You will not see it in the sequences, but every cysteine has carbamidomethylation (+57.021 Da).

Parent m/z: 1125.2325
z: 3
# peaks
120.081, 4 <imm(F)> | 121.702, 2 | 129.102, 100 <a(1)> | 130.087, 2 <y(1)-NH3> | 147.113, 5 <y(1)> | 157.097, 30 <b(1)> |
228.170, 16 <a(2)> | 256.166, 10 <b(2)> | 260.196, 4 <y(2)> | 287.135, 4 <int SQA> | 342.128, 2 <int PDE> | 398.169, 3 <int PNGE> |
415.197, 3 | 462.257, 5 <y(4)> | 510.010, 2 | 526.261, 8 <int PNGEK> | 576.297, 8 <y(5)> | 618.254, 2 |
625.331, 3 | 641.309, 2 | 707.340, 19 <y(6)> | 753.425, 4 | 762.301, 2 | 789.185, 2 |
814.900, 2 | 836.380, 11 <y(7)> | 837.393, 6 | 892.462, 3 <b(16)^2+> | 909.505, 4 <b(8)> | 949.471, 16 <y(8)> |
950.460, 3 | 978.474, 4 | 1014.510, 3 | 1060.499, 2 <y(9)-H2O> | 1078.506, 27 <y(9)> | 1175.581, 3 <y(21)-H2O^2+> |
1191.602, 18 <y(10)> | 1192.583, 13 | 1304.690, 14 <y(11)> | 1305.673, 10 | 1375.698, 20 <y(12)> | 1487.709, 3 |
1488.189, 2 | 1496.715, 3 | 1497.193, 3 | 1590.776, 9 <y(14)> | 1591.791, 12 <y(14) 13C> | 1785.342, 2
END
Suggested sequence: [+43.0058]-IVKPNGEKPDEFESGISQALLELEMNSDLK, probability 0.80
Precursor neutral mass: 3372.676 Da

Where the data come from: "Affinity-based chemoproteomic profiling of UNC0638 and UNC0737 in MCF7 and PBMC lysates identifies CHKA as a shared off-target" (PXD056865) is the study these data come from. The sample comes from Homo sapiens. Recorded for this sample: strain: MCF7; material: whole cell lysate; extract: affinity pull-down on immobilised UNC0965 (biotinylated UNC0638). Cleaved with trypsin. The spectra were recorded on Q Exactive. Fragments with a clear isotope pattern were recalculated as singly charged ions.